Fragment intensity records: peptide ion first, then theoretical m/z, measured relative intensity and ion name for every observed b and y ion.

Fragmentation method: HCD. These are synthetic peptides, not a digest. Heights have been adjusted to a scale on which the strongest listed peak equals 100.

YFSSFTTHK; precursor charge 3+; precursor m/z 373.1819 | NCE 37
147.11: 32 [y1],
284.17: 100 [y2],
311.14: 21 [b2],
317.17: 3 [y5++],
360.69: 3 [y6++],
385.22: 39 [y3],
486.27: 49 [y4],
633.34: 19 [y5],
720.37: 16 [y6],
807.40: 12 [y7]

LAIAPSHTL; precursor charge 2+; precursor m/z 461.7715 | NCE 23
132.10: 7 [y1],
185.13: 65 [b2],
233.15: 4 [y2],
277.65: 18 [y5++],
298.21: 33 [b3],
313.17: 3 [y6++],
369.25: 13 [b4],
369.71: 20 [y7++],
370.21: 9 [y3],
405.23: 4 [y8++],
457.24: 2 [y4],
554.29: 100 [y5],
625.33: 72 [y6],
738.41: 66 [y7],
809.45: 20 [y8]

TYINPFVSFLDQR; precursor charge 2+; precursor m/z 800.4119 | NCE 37
175.12: 10 [y1],
265.12: 73 [b2],
303.18: 100 [y2],
378.20: 8 [b3],
418.20: 6 [y3],
492.25: 3 [b4],
531.29: 7 [y4],
554.79: 3 [y9++],
678.36: 9 [y5],
765.39: 41 [y6],
864.46: 23 [y7],
1011.53: 13 [y8],
1108.58: 70 [y9],
1222.62: 22 [y10],
1335.71: 7 [y11]

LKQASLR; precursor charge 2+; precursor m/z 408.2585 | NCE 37
175.12: 57 [y1],
242.19: 10 [b2],
288.20: 7 [y2],
351.72: 6 [y6++],
370.24: 6 [b3],
375.24: 9 [y3],
446.27: 42 [y4],
574.33: 100 [y5],
702.43: 16 [y6]

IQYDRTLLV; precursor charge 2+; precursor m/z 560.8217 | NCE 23
118.09: 6 [y1],
231.17: 21 [y2],
242.15: 44 [b2],
389.20: 4 [b6++],
405.21: 3 [b3],
445.74: 30 [b7++],
502.28: 32 [b8++],
504.28: 8 [y8++],
601.40: 2 [y5],
676.34: 2 [b5],
716.43: 9 [y6],
777.39: 7 [b6],
879.49: 100 [y7],
890.47: 54 [b7],
1003.56: 16 [b8],
1007.55: 9 [y8]

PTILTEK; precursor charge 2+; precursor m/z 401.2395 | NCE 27
147.11: 18 [y1],
199.11: 31 [b2],
276.16: 11 [y2],
312.19: 9 [b3],
377.20: 33 [y3],
425.28: 4 [b4],
490.29: 33 [y4],
526.32: 2 [b5],
603.37: 61 [y5],
655.37: 2 [b6],
704.42: 100 [y6]

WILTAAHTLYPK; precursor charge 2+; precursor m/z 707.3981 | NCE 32
147.11: 17 [y1],
244.17: 100 [y2],
300.17: 91 [b2],
379.71: 2 [y6++],
407.23: 17 [y3],
413.25: 13 [b3],
415.23: 3 [y7++],
450.75: 6 [y8++],
501.27: 13 [y9++],
514.30: 2 [b4],
520.31: 8 [y4],
557.82: 26 [y10++],
614.36: 3 [y11++],
621.36: 16 [y5],
793.44: 4 [b7],
829.46: 18 [y7],
894.48: 6 [b8],
900.49: 24 [y8],
1001.54: 52 [y9],
1007.57: 7 [b9],
1114.63: 74 [y10],
1170.63: 9 [b10],
1227.71: 6 [y11]

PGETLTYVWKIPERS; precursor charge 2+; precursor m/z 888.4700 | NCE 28
155.08: 18 [b2],
284.12: 30 [b3],
385.17: 24 [b4],
488.25: 100 [y4],
498.26: 18 [b5],
599.30: 14 [b6],
601.33: 38 [y5],
729.43: 26 [y6],
746.91: 11 [y12++],
762.37: 14 [b7],
861.44: 26 [b8],
915.50: 66 [y7],
1014.57: 41 [y8],
1175.61: 17 [b10],
1177.64: 45 [y9],
1278.68: 42 [y10],
1288.69: 35 [b11]

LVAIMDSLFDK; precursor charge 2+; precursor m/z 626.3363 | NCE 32
147.11: 5 [y1],
213.16: 85 [b2],
262.14: 9 [y2],
284.20: 53 [b3],
397.28: 4 [b4],
409.21: 22 [y3],
522.29: 8 [y4],
609.32: 23 [y5],
724.35: 22 [y6],
855.39: 59 [y7],
968.48: 27 [y8],
1039.51: 100 [y9],
1138.58: 7 [y10]

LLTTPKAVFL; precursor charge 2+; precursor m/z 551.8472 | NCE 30
132.10: 83 [y1],
227.18: 95 [b2],
279.17: 98 [y2],
328.22: 14 [b3],
337.72: 10 [y6++],
486.30: 7 [b9++],
674.42: 100 [y6],
725.46: 24 [b7],
775.47: 21 [y7],
824.52: 86 [b8],
876.52: 93 [y8],
971.59: 45 [b9],
989.60: 10 [y9]

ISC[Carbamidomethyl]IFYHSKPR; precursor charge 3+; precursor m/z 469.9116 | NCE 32
175.12: 8 [y1],
201.12: 14 [b2],
272.17: 24 [y2],
312.68: 22 [y5++],
361.15: 25 [b3],
394.21: 18 [y6++],
400.27: 11 [y3],
467.75: 39 [y7++],
487.30: 52 [y4],
524.29: 33 [y8++],
568.78: 22 [b9++],
604.31: 39 [y9++],
624.36: 65 [y5],
647.82: 100 [y10++],
787.42: 54 [y6],
934.49: 73 [y7],
1047.57: 20 [y8],
1136.56: 1 [b9]